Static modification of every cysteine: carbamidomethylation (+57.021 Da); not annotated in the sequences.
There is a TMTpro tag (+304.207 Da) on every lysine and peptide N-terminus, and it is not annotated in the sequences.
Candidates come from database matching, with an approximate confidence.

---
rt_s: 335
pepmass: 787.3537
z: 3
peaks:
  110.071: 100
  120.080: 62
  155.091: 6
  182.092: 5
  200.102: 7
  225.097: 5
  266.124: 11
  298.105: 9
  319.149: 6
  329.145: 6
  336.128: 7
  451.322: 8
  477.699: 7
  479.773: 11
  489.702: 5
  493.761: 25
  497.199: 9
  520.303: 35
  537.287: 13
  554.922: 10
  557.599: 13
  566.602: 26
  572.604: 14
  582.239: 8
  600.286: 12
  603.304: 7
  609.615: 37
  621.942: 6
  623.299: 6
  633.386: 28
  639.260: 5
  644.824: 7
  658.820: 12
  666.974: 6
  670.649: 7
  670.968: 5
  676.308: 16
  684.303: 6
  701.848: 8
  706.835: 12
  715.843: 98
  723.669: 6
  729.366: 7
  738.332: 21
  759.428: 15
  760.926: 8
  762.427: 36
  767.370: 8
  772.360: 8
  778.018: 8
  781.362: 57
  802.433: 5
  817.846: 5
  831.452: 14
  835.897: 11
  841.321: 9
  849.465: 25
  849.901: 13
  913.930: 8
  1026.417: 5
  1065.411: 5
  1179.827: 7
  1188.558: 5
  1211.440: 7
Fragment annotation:
m/z 520.30: b2
m/z 633.39: b3
m/z 762.43: b4
m/z 849.47: b5
m/z 493.76: b6^2
m/z 658.82: b9^2
m/z 715.84: b10^2
m/z 781.36: b11^2
m/z 849.90: b12^2
m/z 913.93: b13^2
m/z 1026.42: y8-H2O
m/z 831.45: b5-H2O
m/z 706.84: b10-H2O^2
m/z 772.36: b11-H2O^2
m/z 200.10: QA internal
m/z 225.10: SH internal
m/z 266.12: HQ internal
m/z 329.15: QAE internal
m/z 110.07: imm(H)
Interpretation: SQLESHSDQNMHQAEEW, secure
Formula: C92[13C]7H147N27[15N]2O36S
Monoisotopic mass: 2359.0460 Da
Mass error: -2.8 ppm
Cleavages seen: 10 of 16
Observed mass: 2359.039 Da
Peptide ends: one end was not made by the enzyme

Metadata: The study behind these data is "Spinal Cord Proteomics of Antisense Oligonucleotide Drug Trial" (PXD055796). The origin of the sample is Homo sapiens. Conditions of this sample: run type: fraction series; material: spinal cord tissue; extract: high-pH reversed-phase peptide fraction; fraction: 60. Proteins were subjected to digestion with trypsin. Instrument: Orbitrap Astral (fragmentation by HCD).